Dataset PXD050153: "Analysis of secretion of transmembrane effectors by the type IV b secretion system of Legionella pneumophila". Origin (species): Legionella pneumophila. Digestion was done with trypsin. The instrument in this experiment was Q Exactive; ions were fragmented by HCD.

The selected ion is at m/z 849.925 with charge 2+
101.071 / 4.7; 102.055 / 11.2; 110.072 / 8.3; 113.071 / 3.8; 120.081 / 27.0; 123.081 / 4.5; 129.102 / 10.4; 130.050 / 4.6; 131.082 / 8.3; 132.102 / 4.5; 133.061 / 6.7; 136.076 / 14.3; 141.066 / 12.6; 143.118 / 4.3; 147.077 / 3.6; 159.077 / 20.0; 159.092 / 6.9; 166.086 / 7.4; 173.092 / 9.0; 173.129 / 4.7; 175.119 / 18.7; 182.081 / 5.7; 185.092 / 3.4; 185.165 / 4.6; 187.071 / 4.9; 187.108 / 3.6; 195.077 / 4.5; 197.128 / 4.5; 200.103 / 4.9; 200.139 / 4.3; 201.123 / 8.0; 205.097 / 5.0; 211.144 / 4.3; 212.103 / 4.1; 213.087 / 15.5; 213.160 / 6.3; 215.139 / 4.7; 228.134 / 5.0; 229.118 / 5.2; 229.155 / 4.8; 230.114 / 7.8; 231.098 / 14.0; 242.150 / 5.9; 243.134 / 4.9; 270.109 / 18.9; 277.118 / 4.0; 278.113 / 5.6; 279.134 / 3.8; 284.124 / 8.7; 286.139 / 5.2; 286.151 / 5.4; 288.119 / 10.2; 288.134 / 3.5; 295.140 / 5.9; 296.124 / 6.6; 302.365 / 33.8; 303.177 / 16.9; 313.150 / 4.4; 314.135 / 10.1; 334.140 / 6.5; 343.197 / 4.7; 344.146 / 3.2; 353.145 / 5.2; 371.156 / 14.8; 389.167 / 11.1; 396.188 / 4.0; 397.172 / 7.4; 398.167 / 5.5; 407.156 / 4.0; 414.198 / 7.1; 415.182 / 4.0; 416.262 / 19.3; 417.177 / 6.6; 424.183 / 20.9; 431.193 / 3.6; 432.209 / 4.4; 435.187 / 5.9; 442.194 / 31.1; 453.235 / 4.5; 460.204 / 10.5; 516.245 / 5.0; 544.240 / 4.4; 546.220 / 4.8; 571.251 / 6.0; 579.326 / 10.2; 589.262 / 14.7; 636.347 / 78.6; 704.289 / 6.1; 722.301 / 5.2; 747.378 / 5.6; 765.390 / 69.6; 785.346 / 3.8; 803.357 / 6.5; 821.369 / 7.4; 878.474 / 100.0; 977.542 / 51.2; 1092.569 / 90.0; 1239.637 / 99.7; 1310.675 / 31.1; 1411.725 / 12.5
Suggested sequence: GTETAFDVIEGYIQR [99%]
Mods: none
Elemental formula: C75H115N19O26
Theoretical neutral mass: 1697.8261 Da
Explained intensity: 73%
Cleavages seen: 13 of 14
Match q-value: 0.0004
Observed mass: 1697.835 Da
Order not fixed by the main ion series: G1-T2
Labelled peaks: 878.474 y7, 1239.637 y10, 1092.569 y9, 636.347 y5, 765.390 y6, 977.542 y8, 442.194 b5-H2O, 1310.675 y11, 120.081 Imm-F, 159.077 b2, 416.262 y3, 270.109 b3-H2O, 175.119 y1, 303.177 y2, 213.087 internal TE-H2O, 371.156 b4-H2O, 589.262 b6-H2O, 136.076 Imm-Y, 231.098 internal TE, 141.066 b2-H2O, 1411.725 y12, 102.055 Imm-E, 389.167 b4, 460.204 b5, 288.119 b3, 579.326 y4, 173.092 internal TA, 131.082 a2, 821.369 b8, 803.357 b8-H2O, 334.140 internal AFD, 213.160 internal VI, 704.289 b7-H2O, 435.187 internal TAFD, 242.150 internal IQ, 747.378 y6-H2O, 286.151 y2-NH3, 722.301 b7, 187.071 internal EG, 243.134 internal IE, 215.139 internal IE-CO, 101.071 Imm-Q, 185.165 internal VI-CO, 432.209 a5